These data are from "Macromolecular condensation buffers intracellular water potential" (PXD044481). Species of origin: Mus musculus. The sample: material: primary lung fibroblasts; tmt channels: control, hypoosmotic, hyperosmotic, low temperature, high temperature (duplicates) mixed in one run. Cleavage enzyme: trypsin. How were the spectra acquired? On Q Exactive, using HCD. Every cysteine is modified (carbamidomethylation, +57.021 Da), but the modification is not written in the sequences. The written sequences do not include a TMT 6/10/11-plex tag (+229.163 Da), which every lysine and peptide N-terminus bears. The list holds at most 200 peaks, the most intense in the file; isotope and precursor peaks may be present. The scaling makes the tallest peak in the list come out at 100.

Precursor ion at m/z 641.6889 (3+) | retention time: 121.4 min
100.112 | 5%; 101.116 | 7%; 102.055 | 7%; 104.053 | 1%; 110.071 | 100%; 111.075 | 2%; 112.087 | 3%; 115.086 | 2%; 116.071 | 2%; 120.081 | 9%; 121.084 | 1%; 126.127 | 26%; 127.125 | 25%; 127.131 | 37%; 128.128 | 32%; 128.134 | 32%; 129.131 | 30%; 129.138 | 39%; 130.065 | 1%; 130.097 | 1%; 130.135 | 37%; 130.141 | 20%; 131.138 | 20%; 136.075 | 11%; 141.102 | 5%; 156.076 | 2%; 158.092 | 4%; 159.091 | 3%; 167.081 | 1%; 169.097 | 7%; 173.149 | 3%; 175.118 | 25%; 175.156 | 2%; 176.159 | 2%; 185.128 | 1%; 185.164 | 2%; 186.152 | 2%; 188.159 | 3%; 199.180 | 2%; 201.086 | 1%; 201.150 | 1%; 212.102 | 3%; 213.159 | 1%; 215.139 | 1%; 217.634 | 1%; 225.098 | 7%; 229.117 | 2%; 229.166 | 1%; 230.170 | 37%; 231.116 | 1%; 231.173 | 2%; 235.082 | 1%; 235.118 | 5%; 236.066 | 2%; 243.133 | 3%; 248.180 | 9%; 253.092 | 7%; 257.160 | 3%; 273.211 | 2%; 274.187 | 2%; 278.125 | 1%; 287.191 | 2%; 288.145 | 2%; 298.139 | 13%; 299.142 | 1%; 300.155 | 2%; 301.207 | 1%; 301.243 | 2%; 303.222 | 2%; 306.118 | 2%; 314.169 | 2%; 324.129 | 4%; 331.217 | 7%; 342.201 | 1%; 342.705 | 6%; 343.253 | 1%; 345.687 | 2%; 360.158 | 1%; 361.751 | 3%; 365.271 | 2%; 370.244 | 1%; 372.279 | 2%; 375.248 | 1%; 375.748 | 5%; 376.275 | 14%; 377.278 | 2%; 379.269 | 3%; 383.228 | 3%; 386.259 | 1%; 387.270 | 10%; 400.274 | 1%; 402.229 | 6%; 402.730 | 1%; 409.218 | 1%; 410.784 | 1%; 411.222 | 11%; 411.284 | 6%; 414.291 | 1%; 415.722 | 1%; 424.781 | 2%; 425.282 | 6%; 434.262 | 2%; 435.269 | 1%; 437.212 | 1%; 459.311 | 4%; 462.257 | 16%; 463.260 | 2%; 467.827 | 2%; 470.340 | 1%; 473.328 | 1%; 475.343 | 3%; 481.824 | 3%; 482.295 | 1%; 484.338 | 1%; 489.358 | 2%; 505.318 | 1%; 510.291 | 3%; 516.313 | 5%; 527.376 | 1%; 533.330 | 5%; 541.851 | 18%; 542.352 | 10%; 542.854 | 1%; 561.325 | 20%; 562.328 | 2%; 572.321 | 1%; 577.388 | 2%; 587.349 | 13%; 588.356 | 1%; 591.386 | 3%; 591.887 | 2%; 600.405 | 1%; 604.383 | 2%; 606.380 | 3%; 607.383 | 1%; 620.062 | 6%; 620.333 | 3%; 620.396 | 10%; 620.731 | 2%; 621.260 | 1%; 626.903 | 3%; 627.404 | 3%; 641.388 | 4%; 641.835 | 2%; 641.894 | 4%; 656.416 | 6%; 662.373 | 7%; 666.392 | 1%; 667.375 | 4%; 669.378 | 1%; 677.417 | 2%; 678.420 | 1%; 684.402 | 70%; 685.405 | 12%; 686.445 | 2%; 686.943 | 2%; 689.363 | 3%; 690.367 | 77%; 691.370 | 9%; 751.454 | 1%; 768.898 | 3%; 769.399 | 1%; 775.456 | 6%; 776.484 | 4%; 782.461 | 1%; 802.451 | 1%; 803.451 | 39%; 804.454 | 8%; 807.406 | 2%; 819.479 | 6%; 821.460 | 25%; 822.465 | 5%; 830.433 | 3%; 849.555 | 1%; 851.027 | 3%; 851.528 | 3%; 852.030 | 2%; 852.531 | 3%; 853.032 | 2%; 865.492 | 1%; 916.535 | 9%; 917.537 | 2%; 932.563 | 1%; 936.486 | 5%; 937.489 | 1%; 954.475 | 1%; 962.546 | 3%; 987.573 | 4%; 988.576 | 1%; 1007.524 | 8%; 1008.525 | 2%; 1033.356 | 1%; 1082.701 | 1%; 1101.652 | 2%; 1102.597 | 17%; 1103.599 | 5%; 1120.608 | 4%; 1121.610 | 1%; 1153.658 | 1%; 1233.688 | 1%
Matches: {"TMVEIIADHPAELVR": "secure, 99%"}
Modified residues: only the fixed ones
Elemental formula: C82[13C]4H144N21[15N]O25S
Bond coverage: 14 of 14
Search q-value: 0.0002
Measured neutral mass: 1922.045 Da
Stretches of unproven order: none
Fragment assignments:
175.118 → y1
274.187 → y2
387.270 → y3
516.313 → y4
587.349 → y5
684.402 → y6
342.705 → y6^2
821.460 → y7
936.486 → y8
1007.524 → y9
1120.608 → y10
1233.688 → y11
331.217 → b1
462.257 → b2
561.325 → b3
690.367 → b4
803.451 → b5
916.535 → b6
987.573 → b7
1102.597 → b8
620.333 → b9^2
768.898 → b12^2
158.092 → y1-17
257.160 → y2-17
370.244 → y3-17
666.392 → y6-18
667.375 → y6-17
402.229 → y7-18^2
303.222 → a1
434.262 → a2
533.330 → a3
662.373 → a4
775.456 → a5
141.102 → PA-28 internal
169.097 → PA internal
185.128 → IA internal
185.164 → LV-28 internal
201.086 → AE internal
213.159 → LV internal
215.139 → EI-28 internal
225.098 → DH-28 internal
229.117 → VE internal
231.116 → MV internal
235.118 → HP internal
243.133 → EI internal
253.092 → DH internal
298.139 → PAE internal
300.155 → IAD internal
314.169 → AEL internal
324.129 → ADH internal
342.201 → VEI internal
360.158 → MVE internal
411.222 → PAEL internal
437.212 → IADH internal
510.291 → PAELV internal
102.055 → immonium E
104.053 → immonium M
110.071 → immonium H
112.087 → immonium R-17
230.170 → whole tag
126.127 → tag reporter
127.125 → tag reporter
127.131 → tag reporter
128.128 → tag reporter
128.134 → tag reporter
129.131 → tag reporter
129.138 → tag reporter
130.135 → tag reporter
130.141 → tag reporter
131.138 → tag reporter
111.075 → immonium H isotope
231.173 → whole tag isotope
299.142 → PAE internal isotope
402.730 → y7-18^2 isotope
435.269 → a2 isotope
463.260 → b2 isotope
562.328 → b3 isotope
588.356 → y5 isotope
685.405 → y6 isotope
691.370 → b4 isotope
769.399 → b12^2 isotope
804.454 → b5 isotope
822.465 → y7 isotope
917.537 → b6 isotope
937.489 → y8 isotope
988.576 → b7 isotope
1008.525 → y9 isotope
1103.599 → b8 isotope
1121.610 → y10 isotope
Likely co-fragmented peptide: KYVLPNFEVK [z=3] - y1 376.275, y2 475.343, y3 604.383, y4 751.454, b3 849.555, y5 865.492, y6 962.546